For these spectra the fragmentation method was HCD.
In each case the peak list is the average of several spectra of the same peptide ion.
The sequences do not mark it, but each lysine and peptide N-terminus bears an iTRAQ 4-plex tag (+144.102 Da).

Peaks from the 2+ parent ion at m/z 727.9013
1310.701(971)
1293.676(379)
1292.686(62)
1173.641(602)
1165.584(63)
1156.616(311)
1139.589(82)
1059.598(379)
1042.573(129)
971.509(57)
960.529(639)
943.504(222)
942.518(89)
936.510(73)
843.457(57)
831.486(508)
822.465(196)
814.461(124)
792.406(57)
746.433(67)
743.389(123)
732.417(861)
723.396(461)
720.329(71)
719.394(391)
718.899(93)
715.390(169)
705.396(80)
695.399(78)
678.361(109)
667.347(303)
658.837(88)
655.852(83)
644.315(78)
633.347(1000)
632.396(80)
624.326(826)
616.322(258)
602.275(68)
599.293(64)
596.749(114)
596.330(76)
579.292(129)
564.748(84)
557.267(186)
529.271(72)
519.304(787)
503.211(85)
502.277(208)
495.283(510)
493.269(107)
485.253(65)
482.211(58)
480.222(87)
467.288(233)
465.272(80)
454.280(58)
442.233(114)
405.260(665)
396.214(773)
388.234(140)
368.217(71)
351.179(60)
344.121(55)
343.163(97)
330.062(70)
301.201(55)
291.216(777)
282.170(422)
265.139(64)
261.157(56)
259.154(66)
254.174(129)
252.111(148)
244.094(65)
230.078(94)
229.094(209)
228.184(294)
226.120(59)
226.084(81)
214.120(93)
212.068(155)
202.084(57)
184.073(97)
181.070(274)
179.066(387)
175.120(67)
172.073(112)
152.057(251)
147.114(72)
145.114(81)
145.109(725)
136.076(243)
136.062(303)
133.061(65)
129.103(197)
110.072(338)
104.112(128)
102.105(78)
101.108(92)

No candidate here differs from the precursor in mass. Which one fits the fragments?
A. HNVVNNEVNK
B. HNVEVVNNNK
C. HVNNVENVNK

Best fit: B
Ion matches (b and y): 10 for A, 16 for B and 6 for C.

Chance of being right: 99%
Annotated peaks:
m/z 110.072: immonium H
m/z 145.109: whole tag
m/z 214.120: NV internal
m/z 229.094: NN internal
m/z 254.174: a1
m/z 282.170: b1
m/z 291.216: y1
m/z 343.163: NVE internal
m/z 368.217: a2
m/z 388.234: y2-NH3
m/z 396.214: b2
m/z 405.260: y2
m/z 442.233: NVEV internal
m/z 467.288: a3
m/z 495.283: b3
m/z 502.277: y3-NH3
m/z 519.304: y3
m/z 596.330: a4
m/z 616.322: y4-NH3
m/z 624.326: b4
m/z 633.347: y4
m/z 695.399: a5
m/z 715.390: y5-NH3
m/z 718.899: prec-H2O^2
m/z 719.394: prec-NH3^2
m/z 723.396: b5
m/z 732.417: y5
m/z 814.461: y6-NH3
m/z 822.465: b6
m/z 831.486: y6
m/z 936.510: b7
m/z 942.518: y7-H2O
m/z 943.504: y7-NH3
m/z 960.529: y7
m/z 1042.573: y8-NH3
m/z 1059.598: y8
m/z 1156.616: y9-NH3
m/z 1173.641: y9